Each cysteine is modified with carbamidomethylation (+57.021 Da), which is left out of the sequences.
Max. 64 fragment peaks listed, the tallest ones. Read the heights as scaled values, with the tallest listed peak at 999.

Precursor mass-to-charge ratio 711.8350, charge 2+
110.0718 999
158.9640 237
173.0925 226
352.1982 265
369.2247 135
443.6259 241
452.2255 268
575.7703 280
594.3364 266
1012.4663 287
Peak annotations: [(110.0718, "Imm-H"), (1012.4663, "y(10)"), (594.3364, "y(6)"), (352.1982, "y(3)-NH3"), (173.0925, "b(2)"), (369.2247, "y(3)")]
Interpretation: TATHDDTSPGAPPR
Match confidence: 90%
Not ruled out: none close
Formula: C58H91N19O23; Intensity explained: 68%; Source protein: Tenascin XB (Tnxb, A0A5F8MPH8); Measured neutral mass: 1421.655 Da; Residues the ladder does not order: T1-A2, T3-H4, D5-S8, P9-A11, P12-R14

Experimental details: This one is from Mus musculus. Plantaris tendon proteins extracted with 4 M guanidine-HCl; soluble fraction digested with trypsin on StrataClean resin after DTT reduction and iodoacetamide alkylation; nano LC-MS/MS on Ultimate 3000 coupled to Q Exactive. Sample conditions: material: plantaris tendon; genotype: wild type; treatment: mechanical overload; time: 7 days overload; extract: 4 M guanidine-HCl soluble fraction. The digesting enzyme was trypsin. Instrument = Q Exactive.